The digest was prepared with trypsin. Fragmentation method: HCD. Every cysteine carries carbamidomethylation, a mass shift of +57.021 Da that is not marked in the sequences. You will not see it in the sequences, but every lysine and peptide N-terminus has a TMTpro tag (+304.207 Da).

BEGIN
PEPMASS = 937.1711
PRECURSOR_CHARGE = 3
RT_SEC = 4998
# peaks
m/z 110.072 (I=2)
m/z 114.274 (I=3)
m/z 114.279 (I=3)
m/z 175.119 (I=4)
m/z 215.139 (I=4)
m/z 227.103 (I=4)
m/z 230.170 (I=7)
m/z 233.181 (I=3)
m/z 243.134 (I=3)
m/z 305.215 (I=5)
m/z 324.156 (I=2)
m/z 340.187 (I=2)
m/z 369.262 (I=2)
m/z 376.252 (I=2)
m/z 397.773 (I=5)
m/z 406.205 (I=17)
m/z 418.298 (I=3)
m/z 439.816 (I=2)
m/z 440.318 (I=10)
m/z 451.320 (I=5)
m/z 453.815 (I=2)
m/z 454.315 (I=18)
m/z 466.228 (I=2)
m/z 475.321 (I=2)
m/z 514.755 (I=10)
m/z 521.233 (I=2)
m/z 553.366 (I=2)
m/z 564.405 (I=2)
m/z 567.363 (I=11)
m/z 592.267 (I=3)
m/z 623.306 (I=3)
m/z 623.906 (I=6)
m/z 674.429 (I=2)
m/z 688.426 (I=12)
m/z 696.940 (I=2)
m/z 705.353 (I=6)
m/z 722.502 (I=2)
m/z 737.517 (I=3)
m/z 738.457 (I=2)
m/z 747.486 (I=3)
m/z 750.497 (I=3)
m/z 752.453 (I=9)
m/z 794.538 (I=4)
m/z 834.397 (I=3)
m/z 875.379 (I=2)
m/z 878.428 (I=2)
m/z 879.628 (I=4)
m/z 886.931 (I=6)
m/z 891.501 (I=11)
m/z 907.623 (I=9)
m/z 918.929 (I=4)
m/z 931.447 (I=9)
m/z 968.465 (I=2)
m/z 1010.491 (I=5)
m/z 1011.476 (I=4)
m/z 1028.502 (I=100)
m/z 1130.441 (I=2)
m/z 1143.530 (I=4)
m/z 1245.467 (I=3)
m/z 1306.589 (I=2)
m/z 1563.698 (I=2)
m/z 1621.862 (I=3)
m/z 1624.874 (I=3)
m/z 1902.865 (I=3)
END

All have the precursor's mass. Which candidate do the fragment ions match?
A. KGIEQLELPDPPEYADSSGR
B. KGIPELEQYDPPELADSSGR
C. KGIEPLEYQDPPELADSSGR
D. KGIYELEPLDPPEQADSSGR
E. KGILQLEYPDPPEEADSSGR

The peptide is KGIPELEQYDPPELADSSGR (B).

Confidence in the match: 99%
Ions assigned: y10 1028.502, b3++ 454.315, y4 406.205, b7++ 688.426, b10++ 891.501, b5++ 567.363, y10++ 514.755, y9 931.447, b3 907.623, b8++ 752.453, y7 705.353, b6++ 623.906, b2++ 397.773, y10-H2O 1010.491, whole tag 305.215, int(PE) 227.103, a3 879.628, int(EL-CO) 215.139, y10-NH3 1011.476, y11 1143.530, b2 794.538, y1 175.119, y8 834.397, int(EL) 243.134, y17 1902.865, b1 737.517, int(PPELAD) 623.306, y6 592.267, y5 521.233, int(IPE) 340.187, y9++ 466.228, b1++ 369.262, int(PPE) 324.156, y14 1563.698, y12 1306.589